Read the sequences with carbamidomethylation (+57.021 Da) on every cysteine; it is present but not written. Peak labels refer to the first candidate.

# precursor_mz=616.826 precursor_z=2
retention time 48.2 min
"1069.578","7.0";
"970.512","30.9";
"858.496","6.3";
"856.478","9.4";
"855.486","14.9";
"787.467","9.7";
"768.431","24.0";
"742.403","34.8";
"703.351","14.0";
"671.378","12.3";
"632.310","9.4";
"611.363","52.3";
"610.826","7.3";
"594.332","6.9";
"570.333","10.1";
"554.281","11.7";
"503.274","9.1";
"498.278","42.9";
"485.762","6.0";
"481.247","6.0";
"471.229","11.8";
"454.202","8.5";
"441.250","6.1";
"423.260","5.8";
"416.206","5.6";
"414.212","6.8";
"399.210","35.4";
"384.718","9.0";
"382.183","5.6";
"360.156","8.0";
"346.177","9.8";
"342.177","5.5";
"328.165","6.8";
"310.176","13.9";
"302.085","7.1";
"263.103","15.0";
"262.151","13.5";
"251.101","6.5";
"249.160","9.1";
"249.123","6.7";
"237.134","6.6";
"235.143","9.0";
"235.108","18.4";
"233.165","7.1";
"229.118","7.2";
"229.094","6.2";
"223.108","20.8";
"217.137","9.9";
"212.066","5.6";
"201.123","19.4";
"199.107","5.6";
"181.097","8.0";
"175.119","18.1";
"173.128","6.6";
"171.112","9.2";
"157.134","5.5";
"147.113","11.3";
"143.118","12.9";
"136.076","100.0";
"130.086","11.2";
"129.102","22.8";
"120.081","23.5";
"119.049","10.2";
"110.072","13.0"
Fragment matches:
175.119  y1
262.151  y2
399.210  y3
498.278  y4
611.363  y5
742.403  y6
855.486  y7
970.512  y8
485.762  y8++
1069.578  y9
382.183  y3-NH3
481.247  y4-NH3
594.332  y5-NH3
360.156  b3-H2O
235.143  a2
201.123  DL-CO internal
229.118  DL internal
237.134  VH internal
110.072  immonium H
136.076  immonium Y
Best hit: YVDLMLVHSR
Certainty: 0.99
Share of listed intensity explained: 49%
Bonds covered: 9 of 9
Protein match: N-acetyllactosaminide beta-1,3-N-acetylglucosaminyltransferase 2 (B3GNT2, Q9NY97)
Residues: 369-378
Organism: Homo sapiens
Neutral mass: 1231.637 Da

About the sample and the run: The specimen is from Homo sapiens. The fragmentation method was HCD.